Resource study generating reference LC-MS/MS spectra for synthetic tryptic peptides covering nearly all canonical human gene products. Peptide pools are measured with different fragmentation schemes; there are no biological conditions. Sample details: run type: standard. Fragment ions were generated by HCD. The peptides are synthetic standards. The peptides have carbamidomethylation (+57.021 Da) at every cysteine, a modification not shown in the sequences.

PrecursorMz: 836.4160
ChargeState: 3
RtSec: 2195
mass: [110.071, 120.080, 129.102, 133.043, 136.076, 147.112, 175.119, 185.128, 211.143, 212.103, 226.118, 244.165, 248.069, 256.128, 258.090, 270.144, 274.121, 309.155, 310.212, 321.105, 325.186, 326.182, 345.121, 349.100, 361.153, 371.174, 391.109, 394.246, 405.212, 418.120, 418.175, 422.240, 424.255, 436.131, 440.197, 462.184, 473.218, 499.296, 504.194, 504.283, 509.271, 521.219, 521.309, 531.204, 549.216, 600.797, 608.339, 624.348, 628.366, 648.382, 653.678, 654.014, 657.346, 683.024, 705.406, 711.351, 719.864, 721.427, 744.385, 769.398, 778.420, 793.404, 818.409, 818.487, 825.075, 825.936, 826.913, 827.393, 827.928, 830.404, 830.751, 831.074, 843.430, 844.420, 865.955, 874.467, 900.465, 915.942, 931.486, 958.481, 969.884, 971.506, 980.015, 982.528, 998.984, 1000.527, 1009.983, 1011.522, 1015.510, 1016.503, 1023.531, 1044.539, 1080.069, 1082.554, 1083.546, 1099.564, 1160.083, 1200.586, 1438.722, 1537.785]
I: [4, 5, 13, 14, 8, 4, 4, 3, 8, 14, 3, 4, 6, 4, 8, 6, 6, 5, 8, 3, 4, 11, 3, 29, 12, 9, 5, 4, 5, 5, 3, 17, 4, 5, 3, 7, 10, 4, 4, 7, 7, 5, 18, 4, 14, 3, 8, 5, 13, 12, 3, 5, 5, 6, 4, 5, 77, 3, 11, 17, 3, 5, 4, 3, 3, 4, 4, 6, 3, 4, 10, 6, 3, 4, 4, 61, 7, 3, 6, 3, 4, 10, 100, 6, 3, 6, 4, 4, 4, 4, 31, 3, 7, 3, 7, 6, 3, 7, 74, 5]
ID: GMCLSPNPLVPGNAQAGVSPRCPK (prob. 0.99)
Modifications: only the fixed ones | Elemental formula: C105H175N33O32S3 | Calculated mass: 2506.2243 Da | Share of listed intensity explained: 69% | Cleavages seen: 16 of 23 | Neutral mass: 2506.226 Da | Order not shown by the fragments: G1-M2, P11-A14, G17-V18, P20-C22
Fragment assignments:
y1-H2O+: 129.102
imm C(cam): 133.043
y1+: 147.112
PL internal: 211.143
PN internal: 212.103
y2+: 244.165
CP internal: 258.090
CL internal: 274.121
PNP internal: 309.155
PLV internal: 310.212
a3+: 321.105
NPL internal: 325.186
b3+: 349.100
CLS internal: 361.153
PNPL internal: 422.240
NPLV internal: 424.255
b4+: 462.184
a5+: 521.219
PNPLV internal: 521.309
b5-H2O+: 531.204
b5+: 549.216
y5+: 657.346
y14-NH3++: 711.351
y14++: 719.864
y6+: 744.385
y15++: 769.398
y16++: 825.936
precursor-H2O+++: 830.404
precursor-NH3+++: 830.751
y17-NH3++: 865.955
y17++: 874.467
y8+: 900.465
y18++: 931.486
y9+: 971.506
y19++: 980.015
y20++: 1023.531
y21++: 1080.069
y10-NH3+: 1082.554
y10+: 1099.564
y22++: 1160.083
y14+: 1438.722
y15+: 1537.785